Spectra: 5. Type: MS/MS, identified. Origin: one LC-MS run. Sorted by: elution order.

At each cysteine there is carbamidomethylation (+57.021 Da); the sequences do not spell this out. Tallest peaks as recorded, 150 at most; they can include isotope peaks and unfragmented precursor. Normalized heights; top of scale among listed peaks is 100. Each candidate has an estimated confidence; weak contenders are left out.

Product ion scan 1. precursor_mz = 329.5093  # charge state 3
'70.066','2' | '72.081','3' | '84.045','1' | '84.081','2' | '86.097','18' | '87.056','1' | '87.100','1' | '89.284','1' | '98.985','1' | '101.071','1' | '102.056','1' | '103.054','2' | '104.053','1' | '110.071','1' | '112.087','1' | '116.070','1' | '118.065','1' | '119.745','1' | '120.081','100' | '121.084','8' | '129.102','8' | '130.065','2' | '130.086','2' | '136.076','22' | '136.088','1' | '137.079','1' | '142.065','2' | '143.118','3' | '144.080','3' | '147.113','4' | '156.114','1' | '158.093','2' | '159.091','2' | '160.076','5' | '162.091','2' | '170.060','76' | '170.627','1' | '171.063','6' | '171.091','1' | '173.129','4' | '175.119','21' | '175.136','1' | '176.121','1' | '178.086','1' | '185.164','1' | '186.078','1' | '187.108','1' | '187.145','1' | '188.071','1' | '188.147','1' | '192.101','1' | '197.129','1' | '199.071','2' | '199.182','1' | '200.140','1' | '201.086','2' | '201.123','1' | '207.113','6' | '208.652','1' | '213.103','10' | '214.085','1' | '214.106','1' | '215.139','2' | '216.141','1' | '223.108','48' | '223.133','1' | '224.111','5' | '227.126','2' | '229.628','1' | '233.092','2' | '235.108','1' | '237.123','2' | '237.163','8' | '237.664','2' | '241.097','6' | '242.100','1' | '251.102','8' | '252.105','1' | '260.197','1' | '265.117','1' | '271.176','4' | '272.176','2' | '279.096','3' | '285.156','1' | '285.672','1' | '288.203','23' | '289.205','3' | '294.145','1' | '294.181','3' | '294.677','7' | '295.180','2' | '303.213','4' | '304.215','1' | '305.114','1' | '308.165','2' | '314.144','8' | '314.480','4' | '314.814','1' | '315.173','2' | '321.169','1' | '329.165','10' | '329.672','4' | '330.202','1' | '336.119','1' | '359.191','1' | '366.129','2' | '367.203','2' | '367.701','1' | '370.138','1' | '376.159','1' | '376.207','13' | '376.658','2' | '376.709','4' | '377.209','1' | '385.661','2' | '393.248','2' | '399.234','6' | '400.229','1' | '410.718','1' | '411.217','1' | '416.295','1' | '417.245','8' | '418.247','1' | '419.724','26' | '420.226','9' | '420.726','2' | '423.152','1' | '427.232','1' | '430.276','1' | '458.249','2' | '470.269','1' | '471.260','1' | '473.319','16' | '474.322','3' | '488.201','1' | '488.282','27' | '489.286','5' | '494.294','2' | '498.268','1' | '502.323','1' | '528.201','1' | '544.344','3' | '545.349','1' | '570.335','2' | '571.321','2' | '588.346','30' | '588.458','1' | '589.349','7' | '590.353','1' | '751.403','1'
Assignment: FSYDGLKR isolated at M+1, probability 99%
From protein: NADH-ubiquinone oxidoreductase 75 kDa subunit, mitochondrial (PSYICH_LOCUS8781, A0A9P0D0V9)
Annotated peaks: 120.081 imm. F | 223.108 internal SY-CO | 588.346 y5 | 419.724 y7++ | 136.076 imm. Y | 175.119 y1 | 86.097 imm. L/I | 473.319 y4 | 376.207 y6++ | 420.226 y7++ isotope | 237.163 y4++ | 251.102 internal SY | 121.084 imm. F isotope | 589.349 y5 isotope | 294.677 y5++ | 207.113 a2 | 224.111 internal SY-CO isotope | 376.709 y6++ isotope | 303.213 y2 | 474.322 y4 isotope | 279.096 internal YD | 233.092 internal SY-H2O | 158.093 y1-NH3 | 420.726 y7++ 2nd isotope | 84.081 imm. K-NH3 | 295.180 y5++ isotope | 367.203 y6-H2O++ | 570.335 y5-H2O | 366.129 internal SYD | 237.664 y4++ isotope | 571.321 y5-NH3 | 410.718 y7-H2O++ | 137.079 imm. Y isotope | 751.403 y6 | 416.295 y3 | 176.121 y1 isotope | 367.701 y6-H2O++ isotope | 252.105 internal SY isotope | 590.353 y5 2nd isotope | 285.672 y5-H2O++ | 87.100 imm. L/I isotope | 235.108 b2 | 377.209 y6++ 2nd isotope | 423.152 internal SYDG | 112.087 imm. R-NH3 | 411.217 y7-H2O++ isotope | 200.140 y3-NH3++ | 336.119 internal YDG | 208.652 y3++ | 304.215 y2 isotope

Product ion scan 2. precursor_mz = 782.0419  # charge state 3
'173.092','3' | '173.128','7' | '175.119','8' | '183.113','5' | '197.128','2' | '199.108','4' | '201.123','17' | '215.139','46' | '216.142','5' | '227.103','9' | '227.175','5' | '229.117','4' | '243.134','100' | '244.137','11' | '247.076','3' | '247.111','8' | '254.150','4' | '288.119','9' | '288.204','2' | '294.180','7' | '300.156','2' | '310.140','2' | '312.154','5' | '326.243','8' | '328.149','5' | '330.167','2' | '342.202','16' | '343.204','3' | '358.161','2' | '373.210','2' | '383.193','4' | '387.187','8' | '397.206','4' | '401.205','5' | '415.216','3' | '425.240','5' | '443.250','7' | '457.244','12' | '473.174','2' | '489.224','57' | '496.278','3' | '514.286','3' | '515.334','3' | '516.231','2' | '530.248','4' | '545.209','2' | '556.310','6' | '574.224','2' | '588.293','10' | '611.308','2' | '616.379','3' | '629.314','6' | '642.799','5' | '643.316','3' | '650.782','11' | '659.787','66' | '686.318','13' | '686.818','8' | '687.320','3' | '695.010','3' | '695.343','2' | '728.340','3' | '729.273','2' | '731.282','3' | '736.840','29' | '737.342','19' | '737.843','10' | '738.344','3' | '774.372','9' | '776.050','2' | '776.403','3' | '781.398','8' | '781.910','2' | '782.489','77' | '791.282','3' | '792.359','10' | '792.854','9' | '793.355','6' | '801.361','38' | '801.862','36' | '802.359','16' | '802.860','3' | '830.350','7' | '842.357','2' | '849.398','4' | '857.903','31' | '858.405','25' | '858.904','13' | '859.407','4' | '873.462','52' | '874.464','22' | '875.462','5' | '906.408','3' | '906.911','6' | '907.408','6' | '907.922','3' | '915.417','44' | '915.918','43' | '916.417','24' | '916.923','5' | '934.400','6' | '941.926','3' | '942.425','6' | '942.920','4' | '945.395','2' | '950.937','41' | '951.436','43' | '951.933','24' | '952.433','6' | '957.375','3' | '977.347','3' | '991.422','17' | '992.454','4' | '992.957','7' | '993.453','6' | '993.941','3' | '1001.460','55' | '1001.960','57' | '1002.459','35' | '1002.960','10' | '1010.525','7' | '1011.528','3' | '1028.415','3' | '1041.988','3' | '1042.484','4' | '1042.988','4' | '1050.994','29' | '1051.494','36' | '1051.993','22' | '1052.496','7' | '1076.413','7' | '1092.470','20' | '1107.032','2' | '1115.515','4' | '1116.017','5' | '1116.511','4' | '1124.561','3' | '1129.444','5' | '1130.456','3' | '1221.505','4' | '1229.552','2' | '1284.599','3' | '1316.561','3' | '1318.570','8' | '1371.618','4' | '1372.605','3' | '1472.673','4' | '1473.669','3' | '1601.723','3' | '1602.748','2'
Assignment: LEVTADIETSCNHPCTGGIIR isolated at M+1, probability 99%
From protein: Cysteine proteinase (PSYICH_LOCUS10992, A0A9P0D6J4)
Annotated peaks: 243.134 b2 | 1001.960 y18++ isotope | 1001.460 y18++ | 873.462 y8 | 215.139 a2 | 915.417 y16++ | 951.436 y17++ isotope | 915.918 y16++ isotope | 950.937 y17++ | 801.361 y14++ | 801.862 y14++ isotope | 1051.494 y19++ isotope | 1002.459 y18++ 2nd isotope | 857.903 y15++ | 1050.994 y19++ | 736.840 y13++ | 858.405 y15++ isotope | 951.933 y17++ 2nd isotope | 916.417 y16++ 2nd isotope | 1051.993 y19++ 2nd isotope | 874.464 y8 isotope | 737.342 y13++ isotope | 201.123 internal VT | 802.359 y14++ 2nd isotope | 342.202 b3 | 686.318 y12++ | 858.904 y15++ 2nd isotope | 244.137 b2 isotope | 737.843 y13++ 2nd isotope | 1002.960 y18++ 3rd isotope | 792.359 y14-H2O++ | 288.119 internal TAD | 792.854 y14-H2O++ isotope | 387.187 internal VTAD | 686.818 y12++ isotope | 175.119 y1 | 1010.525 y9 | 443.250 b4 | 992.957 y18-H2O++ isotope | 1052.496 y19++ 3rd isotope | 173.128 internal VT-CO | 793.355 y14-H2O++ 2nd isotope | 934.400 b17-H2O++ | 629.314 b6 | 993.453 y18-H2O++ 2nd isotope | 952.433 y17++ 3rd isotope | 942.425 y17-NH3++ | 907.408 y16-NH3++ isotope | 906.911 y16-NH3++ | 916.923 y16++ 3rd isotope | 425.240 b4-H2O | 312.154 internal EVT-H2O | 183.113 internal VT-H2O | 216.142 a2 isotope | 875.462 y8 2nd isotope | 227.175 internal II | 642.799 y11++ | 1116.017 y20++ isotope | 401.205 internal EVTA | 1472.673 y13 | 1042.484 y19-NH3++ | 1042.988 y19-NH3++ isotope | 1116.511 y20++ 2nd isotope | 992.454 y18-H2O++ | 1371.618 y12 | 229.117 internal EV | 849.398 y15-NH3++ | 942.920 y17-NH3++ isotope | 1115.515 y20++ | 859.407 y15++ 3rd isotope | 1124.561 y10 | 776.403 y7 | 1284.599 y11 | 1316.561 b12-NH3 | 515.334 y5 | 802.860 y14++ 3rd isotope | 906.408 y16-H2O++ | 738.344 y13++ 3rd isotope | 1041.988 y19-H2O++ | 173.092 internal TA | 687.320 y12++ 2nd isotope | 496.278 b5-H2O | 616.379 y6 | 1601.723 y14 | 1473.669 y13 isotope | 941.926 y17-H2O++ | 1011.528 y9 isotope | 514.286 b5 | 343.204 b3 isotope | 611.308 b6-H2O | 358.161 internal DIE | 330.167 internal EVT | 288.204 y2 | 300.156 internal ADI

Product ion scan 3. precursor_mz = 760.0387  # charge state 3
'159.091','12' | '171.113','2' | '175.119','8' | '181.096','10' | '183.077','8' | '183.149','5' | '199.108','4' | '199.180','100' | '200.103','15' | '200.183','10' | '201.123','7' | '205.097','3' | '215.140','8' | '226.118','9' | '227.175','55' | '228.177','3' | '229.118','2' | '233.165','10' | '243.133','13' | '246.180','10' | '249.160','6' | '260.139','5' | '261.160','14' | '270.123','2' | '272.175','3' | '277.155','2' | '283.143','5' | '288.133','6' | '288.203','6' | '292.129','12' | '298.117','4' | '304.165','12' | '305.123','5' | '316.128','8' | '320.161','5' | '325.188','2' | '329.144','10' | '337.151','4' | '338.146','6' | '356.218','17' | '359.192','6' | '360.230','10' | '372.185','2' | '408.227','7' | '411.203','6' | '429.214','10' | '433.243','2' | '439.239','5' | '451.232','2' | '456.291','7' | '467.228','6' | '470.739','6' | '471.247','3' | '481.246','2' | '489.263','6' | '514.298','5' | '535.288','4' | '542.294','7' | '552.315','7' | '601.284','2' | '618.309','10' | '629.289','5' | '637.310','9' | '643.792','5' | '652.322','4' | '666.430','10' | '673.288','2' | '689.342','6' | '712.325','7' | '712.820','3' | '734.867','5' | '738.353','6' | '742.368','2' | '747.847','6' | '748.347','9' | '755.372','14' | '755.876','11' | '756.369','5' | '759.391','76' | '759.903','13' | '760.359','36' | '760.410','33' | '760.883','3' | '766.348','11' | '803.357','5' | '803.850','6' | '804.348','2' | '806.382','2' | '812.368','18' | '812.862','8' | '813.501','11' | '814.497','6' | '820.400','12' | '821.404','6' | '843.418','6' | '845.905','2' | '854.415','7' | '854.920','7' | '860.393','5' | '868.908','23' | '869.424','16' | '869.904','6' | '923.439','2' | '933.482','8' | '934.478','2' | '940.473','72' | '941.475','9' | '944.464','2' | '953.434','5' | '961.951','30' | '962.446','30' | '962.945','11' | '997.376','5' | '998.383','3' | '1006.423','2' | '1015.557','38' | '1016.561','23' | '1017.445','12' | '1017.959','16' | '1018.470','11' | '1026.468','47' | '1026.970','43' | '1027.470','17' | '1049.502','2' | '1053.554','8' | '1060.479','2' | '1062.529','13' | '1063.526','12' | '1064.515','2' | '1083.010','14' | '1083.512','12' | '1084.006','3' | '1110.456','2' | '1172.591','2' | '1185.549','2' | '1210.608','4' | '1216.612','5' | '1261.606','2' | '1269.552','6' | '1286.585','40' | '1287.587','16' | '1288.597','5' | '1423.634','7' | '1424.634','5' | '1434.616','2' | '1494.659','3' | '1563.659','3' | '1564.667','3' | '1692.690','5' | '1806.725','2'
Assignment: LLEWLEAHPEENQAEENKV, probability 99%
Mass error: +1.3 ppm
Annotated peaks: 199.180 a2 | 227.175 b2 | 1026.468 y17++ | 1026.970 y17++ isotope | 1286.585 y11 | 961.951 y16++ | 962.446 y16++ isotope | 868.908 y15++ | 812.368 y14++ | 1027.470 y17++ 2nd isotope | 356.218 b3 | 1017.959 y17-NH3++ | 1287.587 y11 isotope | 200.103 internal QA | 1083.010 y18++ | 243.133 internal LE | 1017.445 y17-H2O++ | 159.091 imm. W | 1083.512 y18++ isotope | 1018.470 y17-NH3++ isotope | 962.945 y16++ 2nd isotope | 246.180 y2 | 329.144 internal QAE | 618.309 y5 | 429.214 internal LEW | 360.230 y3 | 200.183 a2 isotope | 748.347 y13++ isotope | 215.140 internal LE-CO | 812.862 y14++ isotope | 316.128 internal EW | 1423.634 y12 | 542.294 b4 | 712.325 y12++ | 1269.552 y11-NH3 | 338.146 internal EAH | 747.847 y13++ | 803.850 y14-NH3++ | 489.263 y4 | 689.342 y6 | 288.133 internal EW-CO | 411.203 internal LEW-H2O | 643.792 y11++ | 1288.597 y11 2nd isotope | 803.357 y14-H2O++ | 1424.634 y12 isotope | 860.393 y15-NH3++ | 953.434 y16-NH3++ | 514.298 a4 | 298.117 internal EW-H2O | 228.177 b2 isotope | 1084.006 y18++ 2nd isotope | 471.247 y4-H2O | 1494.659 y13 | 451.232 internal LEAH | 372.185 internal ENK | 1060.479 y9 | 804.348 y14-NH3++ isotope | 601.284 y5-NH3

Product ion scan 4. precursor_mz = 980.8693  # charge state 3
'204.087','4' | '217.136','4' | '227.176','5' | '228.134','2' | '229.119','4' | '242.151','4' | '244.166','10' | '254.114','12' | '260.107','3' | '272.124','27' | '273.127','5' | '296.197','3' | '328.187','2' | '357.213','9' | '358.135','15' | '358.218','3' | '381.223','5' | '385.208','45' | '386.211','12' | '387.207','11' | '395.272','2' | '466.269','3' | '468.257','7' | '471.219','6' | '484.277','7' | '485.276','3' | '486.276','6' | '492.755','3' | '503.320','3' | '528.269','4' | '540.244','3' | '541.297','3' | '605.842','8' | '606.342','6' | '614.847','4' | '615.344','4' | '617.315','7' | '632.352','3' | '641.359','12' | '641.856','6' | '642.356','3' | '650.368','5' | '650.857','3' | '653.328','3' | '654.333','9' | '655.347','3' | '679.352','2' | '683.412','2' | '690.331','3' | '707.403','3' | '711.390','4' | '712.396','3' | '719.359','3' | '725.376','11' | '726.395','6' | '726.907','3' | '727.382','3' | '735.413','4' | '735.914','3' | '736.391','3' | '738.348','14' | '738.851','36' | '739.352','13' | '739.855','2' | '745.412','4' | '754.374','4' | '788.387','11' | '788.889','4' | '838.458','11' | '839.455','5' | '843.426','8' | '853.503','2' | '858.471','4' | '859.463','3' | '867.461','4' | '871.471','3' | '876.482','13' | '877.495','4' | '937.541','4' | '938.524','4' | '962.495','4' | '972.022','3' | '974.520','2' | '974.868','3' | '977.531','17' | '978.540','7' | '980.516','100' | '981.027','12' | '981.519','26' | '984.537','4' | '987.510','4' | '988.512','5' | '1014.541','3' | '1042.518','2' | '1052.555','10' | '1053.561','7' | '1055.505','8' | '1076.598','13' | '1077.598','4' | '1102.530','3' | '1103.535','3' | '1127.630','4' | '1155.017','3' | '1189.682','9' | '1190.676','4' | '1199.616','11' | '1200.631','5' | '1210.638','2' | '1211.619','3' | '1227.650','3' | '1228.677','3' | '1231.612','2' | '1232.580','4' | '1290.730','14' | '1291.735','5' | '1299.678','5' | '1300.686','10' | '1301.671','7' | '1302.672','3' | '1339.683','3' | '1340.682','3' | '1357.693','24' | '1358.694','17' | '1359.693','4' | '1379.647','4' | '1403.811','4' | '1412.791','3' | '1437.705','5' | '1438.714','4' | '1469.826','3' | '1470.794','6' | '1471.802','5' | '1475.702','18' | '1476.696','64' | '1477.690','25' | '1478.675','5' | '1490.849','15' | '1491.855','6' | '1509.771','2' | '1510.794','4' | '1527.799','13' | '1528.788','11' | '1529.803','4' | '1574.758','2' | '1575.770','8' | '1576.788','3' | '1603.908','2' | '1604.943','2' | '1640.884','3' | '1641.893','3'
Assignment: LLCVMKPATLTALGLGTFDVLAWSHPK isolated at M+1, probability 99%
From protein: NADH dehydrogenase [ubiquinone] 1 alpha subcomplex subunit 11 (PSYICH_LOCUS10829, A0A9P0D1J9)
Annotated peaks: 1357.693 y12 | 1358.694 y12 isotope | 1527.799 y14 | 641.359 b12-H2O++ | 387.207 b3 | 838.458 y7 | 1199.616 y10 | 725.376 y6 | 1300.686 y11 | 1052.555 y9 | 244.166 y2 | 654.333 y5 | 605.842 b11-H2O++ | 468.257 y4 | 484.277 internal PATLT | 1053.561 y9 isotope | 617.315 b5 | 486.276 b4 | 641.856 b12-H2O++ isotope | 606.342 b11-H2O++ isotope | 1470.794 y13 | 1471.802 y13 isotope | 839.455 y7 isotope | 650.368 b12++ | 227.176 b2 | 381.223 y3 | 937.541 y8 | 735.413 b14++ | 1359.693 y12 2nd isotope | 242.151 internal ALG | 614.847 b11++ | 745.412 b6 | 615.344 b11++ isotope | 1127.630 b10 | 1510.794 y14-NH3 | 1469.826 b14 | 642.356 b12-H2O++ 2nd isotope | 1014.541 b9 | 1640.884 y15 | 1339.683 y12-H2O | 727.382 y13-NH3++ | 735.914 b14++ isotope | 1412.791 b13 | 1227.650 y23++ | 1228.677 b11 | 1641.893 y15 isotope | 1340.682 y12-H2O isotope | 974.868 p-NH3+++ | 485.276 internal PATLT isotope | 726.907 b14-NH3++ | 974.520 p-H2O+++ | 1509.771 y14-H2O | 679.352 y12++ | 328.187 internal DVL | 228.134 internal GLG

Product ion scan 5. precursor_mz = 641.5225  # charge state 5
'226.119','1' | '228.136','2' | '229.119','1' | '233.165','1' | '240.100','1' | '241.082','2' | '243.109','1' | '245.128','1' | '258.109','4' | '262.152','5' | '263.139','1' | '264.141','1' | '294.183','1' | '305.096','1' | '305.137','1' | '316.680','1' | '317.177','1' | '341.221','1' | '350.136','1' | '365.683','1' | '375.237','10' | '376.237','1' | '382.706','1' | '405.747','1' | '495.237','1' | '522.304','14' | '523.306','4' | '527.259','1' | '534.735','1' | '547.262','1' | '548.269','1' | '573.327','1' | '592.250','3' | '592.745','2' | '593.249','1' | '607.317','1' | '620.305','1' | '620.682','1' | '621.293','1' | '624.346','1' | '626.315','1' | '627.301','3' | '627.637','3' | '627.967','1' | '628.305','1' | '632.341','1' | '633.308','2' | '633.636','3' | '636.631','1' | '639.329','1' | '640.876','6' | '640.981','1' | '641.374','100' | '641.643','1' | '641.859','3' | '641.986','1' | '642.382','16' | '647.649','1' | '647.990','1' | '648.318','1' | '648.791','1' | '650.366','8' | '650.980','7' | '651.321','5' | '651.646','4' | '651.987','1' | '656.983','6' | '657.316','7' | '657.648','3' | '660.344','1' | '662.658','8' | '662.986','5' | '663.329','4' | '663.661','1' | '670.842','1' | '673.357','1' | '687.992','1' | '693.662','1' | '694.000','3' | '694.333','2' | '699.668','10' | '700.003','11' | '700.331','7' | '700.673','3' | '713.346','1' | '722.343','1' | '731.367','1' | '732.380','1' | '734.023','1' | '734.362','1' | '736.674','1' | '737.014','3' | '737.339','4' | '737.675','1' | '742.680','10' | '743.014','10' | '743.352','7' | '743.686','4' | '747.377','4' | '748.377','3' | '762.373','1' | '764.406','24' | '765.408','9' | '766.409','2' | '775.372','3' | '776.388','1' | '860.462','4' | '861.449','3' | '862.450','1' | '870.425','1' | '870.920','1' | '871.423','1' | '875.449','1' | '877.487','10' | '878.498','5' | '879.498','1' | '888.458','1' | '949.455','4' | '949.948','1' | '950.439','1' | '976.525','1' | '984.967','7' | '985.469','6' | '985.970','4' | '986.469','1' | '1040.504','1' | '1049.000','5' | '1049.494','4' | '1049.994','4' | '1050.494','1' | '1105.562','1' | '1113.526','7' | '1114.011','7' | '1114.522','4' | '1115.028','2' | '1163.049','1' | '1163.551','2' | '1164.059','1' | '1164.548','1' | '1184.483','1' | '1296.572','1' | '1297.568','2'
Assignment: SDFMHALEHDIKPAFGTAQEVINQFLSR isolated at M+2, probability 98%
From protein: Vesicle-fusing ATPase (PSYICH_LOCUS3864, A0A9P0G5F4)
Annotated peaks: 764.406 y6 | 522.304 y4 | 700.003 b19+++ isotope | 877.487 y7 | 375.237 y3 | 743.014 b20+++ isotope | 742.680 b20+++ | 699.668 b19+++ | 765.408 y6 isotope | 650.366 y5 | 700.331 b19+++ 2nd isotope | 743.352 b20+++ 2nd isotope | 1113.526 b20++ | 657.316 b18+++ isotope | 984.967 b18++ | 656.983 b18+++ | 985.469 b18++ isotope | 878.498 y7 isotope | 1049.000 b19++ | 262.152 y2 | 747.377 y6-NH3 | 860.462 y7-NH3 | 1049.994 b19++ 2nd isotope | 1049.494 b19++ isotope | 743.686 b20+++ 3rd isotope | 985.970 b18++ 2nd isotope | 949.455 b17++ | 523.306 y4 isotope | 258.109 internal QE | 657.648 b18+++ 2nd isotope | 592.250 b10++ | 748.377 y6-NH3 isotope | 1163.551 b21++ isotope | 766.409 y6 2nd isotope | 1297.568 b11 isotope | 633.308 b17+++ | 228.136 internal IN | 1296.572 b11 | 382.706 y6++ | 243.109 internal NQ | 648.791 b11++ | 986.469 b18++ 3rd isotope | 1163.049 b21++ | 879.498 y7 2nd isotope | 1050.494 b19++ 3rd isotope | 949.948 b17++ isotope | 870.920 b15++ isotope | 870.425 b15++ | 245.128 y2-NH3 | 229.119 internal DI | 350.136 b3 | 376.237 y3 isotope | 240.100 internal QE-H2O | 871.423 b15++ 2nd isotope | 1164.059 b21++ 2nd isotope | 534.735 b9++ | 317.177 y5-NH3++ | 316.680 y5-H2O++

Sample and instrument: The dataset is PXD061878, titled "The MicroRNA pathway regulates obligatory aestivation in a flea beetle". In terms of species, the sample is from Psylliodes chrysocephalus. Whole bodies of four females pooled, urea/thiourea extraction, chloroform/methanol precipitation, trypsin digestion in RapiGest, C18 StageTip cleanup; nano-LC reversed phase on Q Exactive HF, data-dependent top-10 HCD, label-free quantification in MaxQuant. Experimental condition: material: whole body, adult females (pool of 4). Protease: trypsin. These are HCD spectra.